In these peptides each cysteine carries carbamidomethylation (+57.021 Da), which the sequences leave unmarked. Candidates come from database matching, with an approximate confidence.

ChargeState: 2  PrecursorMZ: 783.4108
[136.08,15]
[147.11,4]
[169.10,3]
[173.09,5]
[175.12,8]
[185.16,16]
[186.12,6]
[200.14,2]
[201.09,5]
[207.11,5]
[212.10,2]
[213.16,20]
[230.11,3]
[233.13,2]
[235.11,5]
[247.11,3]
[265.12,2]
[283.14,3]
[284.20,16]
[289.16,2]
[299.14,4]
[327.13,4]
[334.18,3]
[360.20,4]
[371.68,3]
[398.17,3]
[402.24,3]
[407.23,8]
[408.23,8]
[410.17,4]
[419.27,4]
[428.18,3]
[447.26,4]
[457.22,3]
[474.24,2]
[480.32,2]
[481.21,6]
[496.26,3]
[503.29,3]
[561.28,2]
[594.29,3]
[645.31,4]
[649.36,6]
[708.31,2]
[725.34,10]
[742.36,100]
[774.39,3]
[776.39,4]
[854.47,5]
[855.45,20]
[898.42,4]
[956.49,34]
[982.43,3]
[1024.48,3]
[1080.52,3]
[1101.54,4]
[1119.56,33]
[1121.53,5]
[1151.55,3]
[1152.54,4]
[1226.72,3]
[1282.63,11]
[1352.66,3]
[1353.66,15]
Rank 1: LVAYYTLPGNNGQR [very strong, 99%]
Modified residues: none | Formula: C70H108N20O21 | Calculated monoisotopic mass: 1564.7998 Da | Matched intensity: 74% | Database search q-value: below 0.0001 | Precursor neutral mass: 1564.807 Da
Fragment ions:
175.12: y1
360.20: y3
474.24: y4
645.31: y6
742.36: y7
371.68: y7^2
855.45: y8
956.49: y9
1119.56: y10
1282.63: y11
1353.66: y12
213.16: b2
284.20: b3
447.26: b4
457.22: y4-NH3
725.34: y7-NH3
1101.54: y10-H2O
185.16: a2
419.27: a4
207.11: AY-CO internal
235.11: AY internal
247.11: YT-H2O internal
265.12: YT internal
299.14: YY-CO internal
327.13: YY internal
334.18: VAY internal
398.17: AYY internal
410.17: YYT-H2O internal
428.18: YYT internal
136.08: immonium Y

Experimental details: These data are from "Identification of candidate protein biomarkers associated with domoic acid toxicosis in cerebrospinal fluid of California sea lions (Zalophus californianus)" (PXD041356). The origin of the sample is Zalophus californianus. Sample conditions: material: cerebrospinal fluid; setting: stranded animals in rehabilitation, collected post-mortem. Digestion of the proteins employed trypsin. Note that the instrument was Orbitrap Fusion Lumos.